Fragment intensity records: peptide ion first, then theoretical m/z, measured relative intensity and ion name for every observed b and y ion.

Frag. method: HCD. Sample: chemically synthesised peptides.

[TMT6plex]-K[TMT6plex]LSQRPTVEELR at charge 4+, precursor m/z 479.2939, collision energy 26
<peaks>
175.119,0.07 "y1"
288.203,0.38 "y2"
294.218,0.02 "b1++"
350.760,0.02 "b2++"
357.906,0.12 "b5+++"
394.276,0.02 "b3++"
417.246,0.02 "y3"
422.232,0.03 "y7++"
458.305,0.01 "b4++"
499.977,0.08 "b9+++"
536.356,0.02 "b5++"
542.991,1.00 "b10+++"
546.288,0.05 "y4"
580.685,0.12 "b11+++"
607.828,0.01 "y10++"
645.357,0.03 "y5"
664.370,0.02 "y11++"
813.983,0.03 "b10++"
843.457,0.06 "y7"
</peaks>

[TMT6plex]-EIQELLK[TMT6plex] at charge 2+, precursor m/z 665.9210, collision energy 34
<peaks>
359.213,0.90 "b1"
376.276,1.00 "y1"
472.297,0.54 "b2"
489.360,0.39 "y2"
600.355,0.36 "b3"
602.444,0.48 "y3"
729.398,0.59 "b4"
731.486,0.34 "y4"
842.482,0.52 "b5"
859.545,0.53 "y5"
955.566,0.36 "b6"
972.629,0.54 "y6"
</peaks>

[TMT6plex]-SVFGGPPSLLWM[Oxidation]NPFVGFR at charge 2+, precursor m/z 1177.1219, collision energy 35
<peaks>
175.119,0.29 "y1"
317.202,0.81 "b1"
379.209,0.29 "y3"
416.271,0.99 "b2"
478.277,0.11 "y4"
563.339,0.73 "b3"
620.361,0.57 "b4"
625.346,0.06 "y5"
677.382,1.00 "b5"
722.398,0.41 "y6"
774.435,0.14 "b6"
836.441,0.24 "y7"
958.520,0.27 "b8"
1071.604,0.35 "b9"
1184.688,0.53 "b10"
1282.640,0.06 "y10"
1370.767,0.15 "b11"
1517.802,0.11 "b12"
1676.862,0.09 "y14"
1728.898,0.11 "b14"
1733.883,0.06 "y15"
1790.905,0.07 "y16"
1875.967,0.16 "b15"
</peaks>

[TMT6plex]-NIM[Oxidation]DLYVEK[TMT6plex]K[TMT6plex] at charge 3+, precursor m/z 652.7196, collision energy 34
<peaks>
344.213,0.32 "b1"
367.270,0.31 "y2++"
376.276,0.23 "y1"
431.792,0.15 "y3++"
457.297,0.20 "b2"
481.326,0.16 "y4++"
562.858,0.18 "y5++"
619.400,1.00 "y6++"
676.913,0.12 "y7++"
719.360,0.17 "b4"
750.431,0.06 "y8++"
790.942,0.05 "b9++"
806.973,0.04 "y9++"
862.576,0.10 "y3"
961.645,0.06 "y4"
995.507,0.03 "b6"
1124.708,0.03 "y5"
1223.618,0.01 "b8"
</peaks>

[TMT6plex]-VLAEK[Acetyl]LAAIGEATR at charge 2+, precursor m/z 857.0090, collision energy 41
<peaks>
175.119,0.50 "y1"
276.167,0.12 "y2"
329.239,1.00 "b1"
347.204,0.33 "y3"
442.323,0.58 "b2"
476.246,0.04 "y4"
513.360,0.33 "b3"
533.268,0.16 "y5"
642.402,0.32 "b4"
646.352,0.11 "y6"
717.389,0.13 "y7"
788.426,0.32 "y8"
812.508,0.61 "b5"
901.510,0.28 "y9"
925.592,0.28 "b6"
996.629,0.30 "b7"
1067.666,0.20 "b8"
1071.616,0.30 "y10"
1200.658,0.23 "y11"
1271.695,0.41 "y12"
1384.779,0.40 "y13"
</peaks>

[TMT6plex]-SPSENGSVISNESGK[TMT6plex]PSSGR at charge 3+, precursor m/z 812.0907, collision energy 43
<peaks>
175.119,0.36 "y1"
232.140,0.11 "y2"
317.202,1.00 "b1"
319.172,0.07 "y3"
406.204,0.06 "y4"
501.287,0.26 "b3"
502.788,0.18 "y8++"
503.257,0.76 "y5"
567.309,0.08 "y9++"
630.330,0.46 "b4"
667.847,0.18 "y11++"
724.389,0.09 "y12++"
744.373,0.20 "b5"
773.923,0.07 "y13++"
801.394,0.34 "b6"
888.426,0.68 "b7"
917.537,0.14 "y7"
987.494,0.37 "b8"
1004.569,0.31 "y8"
1059.535,0.07 "y19++"
1100.578,0.07 "b9"
1130.577,0.07 "b19++"
1133.611,0.13 "y9"
1247.654,0.12 "y10"
1334.686,0.40 "y11"
1447.770,0.20 "y12"
</peaks>

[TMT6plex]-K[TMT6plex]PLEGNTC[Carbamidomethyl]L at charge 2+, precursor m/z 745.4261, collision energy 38
<peaks>
132.102,0.02 "y1"
292.133,0.46 "y2"
393.180,0.08 "y3"
463.807,0.49 "b4++"
492.318,0.24 "b5++"
549.340,0.86 "b6++"
564.245,0.01 "y5"
587.428,1.00 "b1"
599.863,0.46 "b7++"
679.879,0.19 "b8++"
684.481,0.03 "b2"
693.287,0.02 "y6"
797.565,0.06 "b3"
903.424,0.16 "y8"
926.608,0.10 "b4"
983.629,0.06 "b5"
1097.672,0.15 "b6"
1198.720,0.04 "b7"
</peaks>